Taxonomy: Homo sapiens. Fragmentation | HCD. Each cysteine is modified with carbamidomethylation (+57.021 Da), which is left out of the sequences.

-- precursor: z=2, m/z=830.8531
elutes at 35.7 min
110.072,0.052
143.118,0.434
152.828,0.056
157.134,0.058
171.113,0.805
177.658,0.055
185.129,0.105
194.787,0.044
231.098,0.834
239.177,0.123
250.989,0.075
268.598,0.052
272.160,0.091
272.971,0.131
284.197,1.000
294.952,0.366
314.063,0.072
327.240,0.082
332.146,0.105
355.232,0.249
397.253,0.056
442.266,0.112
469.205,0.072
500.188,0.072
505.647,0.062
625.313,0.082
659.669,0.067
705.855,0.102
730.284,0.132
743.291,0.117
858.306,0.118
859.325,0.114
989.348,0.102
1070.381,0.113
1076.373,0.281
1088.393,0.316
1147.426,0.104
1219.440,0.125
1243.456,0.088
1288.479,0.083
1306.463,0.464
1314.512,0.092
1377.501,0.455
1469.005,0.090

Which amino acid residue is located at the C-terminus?
D, aspartate.

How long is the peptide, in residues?
Peptide length = 15 residues.

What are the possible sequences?
AVLASMDNENM(ox)HTPD (99%)

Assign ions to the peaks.
284.197 = b3 | 231.098 = y2 | 171.113 = b2 | 1306.463 = y11 | 1377.501 = y12 | 143.118 = a2 | 1088.393 = y9 | 355.232 = b4 | 730.284 = y6 | 1219.440 = y10 | 859.325 = y7 | 1070.381 = y9-H2O | 442.266 = b5 | 185.129 = int. LA | 332.146 = y3 | 272.160 = int. LAS | 327.240 = a4 | 469.205 = y4 | 157.134 = int. LA-CO | 110.072 = immonium H

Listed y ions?
y2, y3, y4, y6, y7, y9, y10, y11 and y12.

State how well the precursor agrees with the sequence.
The theoretical value, m/z 830.8507, yields a relative error of +2.9 ppm.